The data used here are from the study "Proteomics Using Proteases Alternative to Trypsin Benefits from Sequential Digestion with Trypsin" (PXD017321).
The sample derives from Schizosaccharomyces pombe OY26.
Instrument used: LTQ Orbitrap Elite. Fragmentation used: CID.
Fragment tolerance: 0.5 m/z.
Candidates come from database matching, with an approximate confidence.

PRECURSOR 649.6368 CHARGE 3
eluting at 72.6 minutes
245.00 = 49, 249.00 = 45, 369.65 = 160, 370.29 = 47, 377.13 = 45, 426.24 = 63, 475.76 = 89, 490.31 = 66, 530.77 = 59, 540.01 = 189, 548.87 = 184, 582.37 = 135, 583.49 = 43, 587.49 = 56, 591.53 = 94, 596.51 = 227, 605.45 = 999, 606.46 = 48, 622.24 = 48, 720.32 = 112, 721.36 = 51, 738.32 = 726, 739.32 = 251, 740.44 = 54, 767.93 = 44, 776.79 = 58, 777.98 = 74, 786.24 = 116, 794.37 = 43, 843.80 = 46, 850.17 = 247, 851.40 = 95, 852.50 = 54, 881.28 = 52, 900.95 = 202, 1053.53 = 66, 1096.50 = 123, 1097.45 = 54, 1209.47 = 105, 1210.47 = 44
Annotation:
| m/z | ion |
|---|---|
| 605.45 | b(11)++ |
| 738.32 | y(6) |
| 739.32 | y(6) isotope |
| 850.17 | b(15)++ |
| 596.51 | b(11)-H2O++ |
| 540.01 | y(4) or b(10)-H2O++ |
| 548.87 | b(10)++ |
| 369.65 | y(6)++ |
| 582.37 | b(5) |
| 1096.50 | b(10) |
| 786.24 | b(14)++ |
| 720.32 | y(6)-H2O |
| 1209.47 | b(11) |
| 475.76 | b(9)-H2O++ |
| 490.31 | y(8)++ |
| 426.24 | y(7)++ |
| 776.79 | b(14)-H2O++ |
| 1097.45 | b(10) isotope |
| 881.28 | b(8) |
| 377.13 | y(3) |
| 249.00 | y(2) |
| 1210.47 | b(11) isotope |
| 794.37 | b(7) |
| 583.49 | b(5) isotope |
Top hit: DHTLDPDSSQLPTYKTE
Estimated confidence: firm, 99%
Molecular formula: C83H127N21O33; Precursor error: -1.0 ppm; Share of listed intensity explained: 79%; Backbone bonds with an ion: 8 of 16; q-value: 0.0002; Protein match: Oxysterol-binding protein-like protein 1 (obp1, O94512); Protein positions: 144-160; Species: Schizosaccharomyces pombe; Measured neutral mass: 1945.889 Da; Order not fixed by the main ion series: D1-D5, P6-D7, P12-Y14, T16-E17